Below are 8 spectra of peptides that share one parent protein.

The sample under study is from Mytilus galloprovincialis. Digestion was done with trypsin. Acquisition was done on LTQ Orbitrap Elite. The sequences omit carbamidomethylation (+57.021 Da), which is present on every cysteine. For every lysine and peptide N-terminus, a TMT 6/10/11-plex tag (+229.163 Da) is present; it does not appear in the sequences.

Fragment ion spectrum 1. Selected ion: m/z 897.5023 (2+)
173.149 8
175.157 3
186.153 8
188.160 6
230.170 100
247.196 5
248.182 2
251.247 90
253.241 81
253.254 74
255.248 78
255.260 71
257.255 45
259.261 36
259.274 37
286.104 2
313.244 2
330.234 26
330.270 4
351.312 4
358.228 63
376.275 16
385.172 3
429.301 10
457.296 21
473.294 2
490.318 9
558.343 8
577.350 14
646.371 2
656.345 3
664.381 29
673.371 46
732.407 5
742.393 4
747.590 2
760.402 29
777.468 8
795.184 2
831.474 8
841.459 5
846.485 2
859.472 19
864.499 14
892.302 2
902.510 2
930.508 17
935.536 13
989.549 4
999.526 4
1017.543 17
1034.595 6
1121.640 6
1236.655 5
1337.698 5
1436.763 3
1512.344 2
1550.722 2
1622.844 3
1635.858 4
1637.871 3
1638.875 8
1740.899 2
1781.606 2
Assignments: y1 +K = 376.28, y2 +N = 490.32, y3 +S = 577.35, y4 +S = 664.38, y5 +I = 777.47, y6 +S = 864.50, y7 +A = 935.54, y8 +V = 1034.60, y9 +S = 1121.64, y10 +D = 1236.66, y11 +T = 1337.70, b1 +Q = 358.23, b2 +V = 457.30, b3 +T = 558.34, b4 +D = 673.37, b5 +S = 760.40, b6 +V = 859.47, b7 +A = 930.51, b8 +S = 1017.54, y2-NH3 = 473.29, y4-H2O = 646.37, y6-H2O = 846.49, b4-NH3 = 656.35, b5-H2O = 742.39, b6-H2O = 841.46, b8-H2O = 999.53, a1 = 330.23, a2 = 429.30, a5 = 732.41, a6 = 831.47, a7 = 902.51, a8 = 989.55, tag ion = 230.17
ID: QVTDSVASISSNK - very strong

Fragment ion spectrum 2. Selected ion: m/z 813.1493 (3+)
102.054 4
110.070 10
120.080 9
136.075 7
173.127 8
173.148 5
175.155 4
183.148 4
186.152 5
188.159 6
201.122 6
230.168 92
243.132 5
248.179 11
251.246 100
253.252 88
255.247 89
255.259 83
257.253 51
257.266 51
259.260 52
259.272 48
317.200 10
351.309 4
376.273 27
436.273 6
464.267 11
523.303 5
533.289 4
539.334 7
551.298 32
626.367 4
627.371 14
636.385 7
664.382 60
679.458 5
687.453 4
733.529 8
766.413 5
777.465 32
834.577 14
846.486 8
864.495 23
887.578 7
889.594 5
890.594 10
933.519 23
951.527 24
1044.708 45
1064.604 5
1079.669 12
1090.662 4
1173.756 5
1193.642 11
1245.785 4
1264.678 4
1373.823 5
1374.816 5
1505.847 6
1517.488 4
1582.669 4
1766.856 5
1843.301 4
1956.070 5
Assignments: y1 +K = 376.27, y2 +K = 733.53, y3 +T = 834.58, y5 +PI = 1044.71, y6 +E = 1173.76, y8 +EA = 1373.82, b1 +S = 317.20, b2 +F = 464.27, b3 +S = 551.30, b4 +L = 664.38, b5 +L = 777.47, b6 +S = 864.50, b7 +S = 951.53, b8 +I = 1064.60, b9 +E = 1193.64, b10 +A = 1264.68, b3-H2O = 533.29, b6-H2O = 846.49, b7-H2O = 933.52, a2 = 436.27, a3 = 523.30, a4 = 636.39, immonium E = 102.05, immonium F = 120.08, tag ion = 230.17, y8 isotope = 1374.82
ID: SFSLLSSIEAEPITKK - very strong

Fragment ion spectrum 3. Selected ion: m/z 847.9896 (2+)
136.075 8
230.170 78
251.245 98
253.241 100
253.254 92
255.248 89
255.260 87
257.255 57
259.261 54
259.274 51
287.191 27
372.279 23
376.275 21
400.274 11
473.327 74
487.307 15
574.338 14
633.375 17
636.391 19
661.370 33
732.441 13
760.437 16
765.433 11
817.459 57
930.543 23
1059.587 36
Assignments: y1 +K = 376.28, y2 +P = 473.33, y3 +Y = 636.39, y4 +E = 765.43, b1 +G = 287.19, b2 +I = 400.27, b3 +S = 487.31, b4 +S = 574.34, b5 +S = 661.37, b6 +V = 760.44, b7 +G = 817.46, b8 +I = 930.54, b9 +E = 1059.59, a2 = 372.28, a5 = 633.38, a6 = 732.44, immonium Y = 136.08, tag ion = 230.17
ID: GISSSVGIEYPK - very strong

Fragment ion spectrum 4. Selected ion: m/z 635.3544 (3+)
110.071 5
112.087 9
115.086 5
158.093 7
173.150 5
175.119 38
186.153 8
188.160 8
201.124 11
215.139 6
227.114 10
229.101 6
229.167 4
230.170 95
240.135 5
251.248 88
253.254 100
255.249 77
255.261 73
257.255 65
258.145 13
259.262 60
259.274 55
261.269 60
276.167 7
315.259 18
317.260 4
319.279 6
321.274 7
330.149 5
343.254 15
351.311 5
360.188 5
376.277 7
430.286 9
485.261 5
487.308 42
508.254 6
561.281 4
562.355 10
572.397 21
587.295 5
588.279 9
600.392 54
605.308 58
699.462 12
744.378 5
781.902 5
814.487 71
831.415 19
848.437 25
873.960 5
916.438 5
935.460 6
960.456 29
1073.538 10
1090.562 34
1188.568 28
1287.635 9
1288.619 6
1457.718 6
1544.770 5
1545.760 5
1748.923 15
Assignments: y1 +R = 175.12, y2 +T = 276.17, y4 +MT = 508.25, y5 +P = 605.31, y7 +SR = 848.44, y9 +LE = 1090.56, b1 +L = 343.25, b2 +S = 430.29, b3 +G = 487.31, b4 +L = 600.39, b5 +V = 699.46, b6 +D = 814.49, y1-NH3 = 158.09, y3-NH3 = 360.19, y5-H2O = 587.30, y5-NH3 = 588.28, y6-NH3 = 744.38, y7-NH3 = 831.42, y8-NH3 = 960.46, y9-NH3 = 1073.54, y10-NH3 = 1188.57, y11-NH3 = 1287.64, y14-NH3 = 1544.77, a1 = 315.26, a4 = 572.40, int. SGL-H2O = 240.14, int. SGL = 258.15, int. PMT = 330.15, immonium R-NH3 = 112.09, tag ion = 230.17, y14-NH3 isotope = 1545.76
ID: LSGLVDLESRPMTTR - very strong

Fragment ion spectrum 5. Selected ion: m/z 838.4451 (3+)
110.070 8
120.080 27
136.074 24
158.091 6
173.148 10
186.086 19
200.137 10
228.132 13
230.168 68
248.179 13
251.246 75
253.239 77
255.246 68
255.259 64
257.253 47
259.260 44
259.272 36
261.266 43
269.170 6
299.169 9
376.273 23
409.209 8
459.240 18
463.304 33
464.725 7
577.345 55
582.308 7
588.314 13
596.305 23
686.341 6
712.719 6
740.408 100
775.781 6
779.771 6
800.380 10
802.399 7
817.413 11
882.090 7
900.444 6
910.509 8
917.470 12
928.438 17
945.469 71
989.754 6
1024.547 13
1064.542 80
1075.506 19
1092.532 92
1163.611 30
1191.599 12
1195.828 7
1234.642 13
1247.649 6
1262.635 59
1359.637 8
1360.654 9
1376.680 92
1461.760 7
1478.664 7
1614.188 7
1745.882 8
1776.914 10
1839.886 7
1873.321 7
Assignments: y1 +K = 376.27, y2 +S = 463.30, y3 +N = 577.35, y4 +Y = 740.41, y6 +AV = 910.51, y7 +N = 1024.55, y17²⁺ = 1064.54, b5 = 817.41, b5²⁺ = 409.21, b6 +Q = 945.47, b7 +F = 1092.53, b8 +V = 1191.60, b8²⁺ = 596.31, b9 +A = 1262.64, b10 +N = 1376.68, b12²⁺ +LN = 802.40, y9-NH3 = 1234.64, b4-NH3 = 686.34, b5-NH3 = 800.38, b6-NH3 = 928.44, b6-NH3²⁺ = 464.73, b7-NH3 = 1075.51, b10-NH3 = 1359.64, a6 = 917.47, a8 = 1163.61, int. AN-CO = 158.09, int. AN = 186.09, int. NL-CO = 200.14, int. NL = 228.13, int. ANL = 299.17, immonium F = 120.08, immonium Y = 136.07, tag ion = 230.17
ID: RMGENQFVANLNAVYNSK - very strong

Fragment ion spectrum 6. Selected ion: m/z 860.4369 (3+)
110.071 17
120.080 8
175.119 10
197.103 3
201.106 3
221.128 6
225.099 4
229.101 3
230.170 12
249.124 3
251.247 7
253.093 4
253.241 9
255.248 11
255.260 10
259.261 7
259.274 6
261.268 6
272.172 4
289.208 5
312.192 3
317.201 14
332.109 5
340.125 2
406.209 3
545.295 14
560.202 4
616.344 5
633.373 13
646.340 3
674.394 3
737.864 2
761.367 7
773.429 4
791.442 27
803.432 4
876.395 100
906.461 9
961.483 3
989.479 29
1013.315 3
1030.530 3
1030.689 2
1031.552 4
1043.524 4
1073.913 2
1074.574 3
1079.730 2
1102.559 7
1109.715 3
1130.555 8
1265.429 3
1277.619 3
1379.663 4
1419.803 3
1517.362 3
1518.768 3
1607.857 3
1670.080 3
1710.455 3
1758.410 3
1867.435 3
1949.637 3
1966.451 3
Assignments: y1 +R = 175.12, y5 = 633.37, y7 +GT = 791.44, y8 +D = 906.46, y9 +H = 1043.52, y10 +S = 1130.56, y11 +F = 1277.62, b1 +S = 317.20, b3 +PM = 545.30, b4 +T = 646.34, b5 +D = 761.37, b6 +D = 876.40, b7 +I = 989.48, b8 +I = 1102.56, y3-NH3 = 406.21, y5-NH3 = 616.34, y7-H2O = 773.43, b12-H2O = 1518.77, a1 = 289.21, a7 = 961.48, a8 = 1074.57, int. SH-CO = 197.10, int. PM-CO = 201.11, int. TF-CO = 221.13, int. SH = 225.10, int. PM = 229.10, int. TF = 249.12, int. HD = 253.09, int. TPL = 312.19, int. TDD = 332.11, int. SHD = 340.13, int. PMTDD = 560.20, immonium H = 110.07, immonium F = 120.08, tag ion = 230.17
ID: SPMTDDIIVTFSHDGTPLTFR - very strong

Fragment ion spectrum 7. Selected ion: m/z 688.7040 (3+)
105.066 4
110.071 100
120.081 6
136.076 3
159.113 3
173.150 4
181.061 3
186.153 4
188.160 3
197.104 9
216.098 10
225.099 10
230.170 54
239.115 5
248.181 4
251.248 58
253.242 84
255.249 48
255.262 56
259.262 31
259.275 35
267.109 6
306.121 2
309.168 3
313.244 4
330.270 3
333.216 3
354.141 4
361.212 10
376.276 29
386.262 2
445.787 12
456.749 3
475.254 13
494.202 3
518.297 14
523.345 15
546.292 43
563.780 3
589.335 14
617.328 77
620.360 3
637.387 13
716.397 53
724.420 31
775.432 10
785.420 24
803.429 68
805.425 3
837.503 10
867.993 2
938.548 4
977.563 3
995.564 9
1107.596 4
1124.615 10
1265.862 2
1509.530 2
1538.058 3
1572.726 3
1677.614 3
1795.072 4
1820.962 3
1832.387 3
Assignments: y1 +K = 376.28, y2 +F = 523.35, y3 +N = 637.39, y4 +S = 724.42, y5 +L = 837.50, y6 +T = 938.55, y7 +G = 995.56, y8 +E = 1124.62, b1 +M = 361.21, b2 +N = 475.25, b3 +A = 546.29, b4 +A = 617.33, b5 +V = 716.40, b6 +S = 803.43, b9²⁺ +HEG = 563.78, y3-NH3 = 620.36, y7-H2O = 977.56, y8-NH3 = 1107.60, b6-H2O = 785.42, a1 = 333.22, a3 = 518.30, a4 = 589.34, a6 = 775.43, int. SH-CO = 197.10, int. SH = 225.10, int. HE-CO = 239.12, int. HE = 267.11, int. SHE = 354.14, immonium H = 110.07, immonium F = 120.08, tag ion = 230.17
ID: MNAAVSHEGTLSNFK - very strong

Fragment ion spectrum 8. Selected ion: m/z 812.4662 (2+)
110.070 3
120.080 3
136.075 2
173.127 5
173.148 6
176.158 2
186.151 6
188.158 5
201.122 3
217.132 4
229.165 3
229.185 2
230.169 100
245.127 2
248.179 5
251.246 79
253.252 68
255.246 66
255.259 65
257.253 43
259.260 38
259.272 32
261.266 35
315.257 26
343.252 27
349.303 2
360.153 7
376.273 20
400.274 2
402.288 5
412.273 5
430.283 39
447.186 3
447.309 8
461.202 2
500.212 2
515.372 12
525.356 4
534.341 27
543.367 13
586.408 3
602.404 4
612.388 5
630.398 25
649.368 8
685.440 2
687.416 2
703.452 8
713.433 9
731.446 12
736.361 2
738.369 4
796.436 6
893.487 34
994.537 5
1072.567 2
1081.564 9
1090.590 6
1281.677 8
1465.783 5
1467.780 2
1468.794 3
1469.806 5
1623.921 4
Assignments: y1 +K = 376.27, y2 +A = 447.31, y3 +S = 534.34, y4 +D = 649.37, y5 +F = 796.44, y6 +P = 893.49, y7 +T = 994.54, y8 +S = 1081.56, y10 +SI = 1281.68, b1 +I = 343.25, b2 +S = 430.28, b3 +I = 543.37, b4 +S = 630.40, b5 +T = 731.45, b8 +PFD = 1090.59, b2-H2O = 412.27, b3-H2O = 525.36, b4-H2O = 612.39, b5-H2O = 713.43, a1 = 315.26, a2 = 402.29, a3 = 515.37, a4 = 602.40, a5 = 703.45, precursor = 1623.92, int. PFD = 360.15, int. PFDS = 447.19, int. TPFD = 461.20, immonium F = 120.08, tag ion = 230.17
ID: ISISTPFDSAK - very strong

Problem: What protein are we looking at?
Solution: Vitellogenin domain-containing protein (MGAL_10B060088, A0A8B6F476).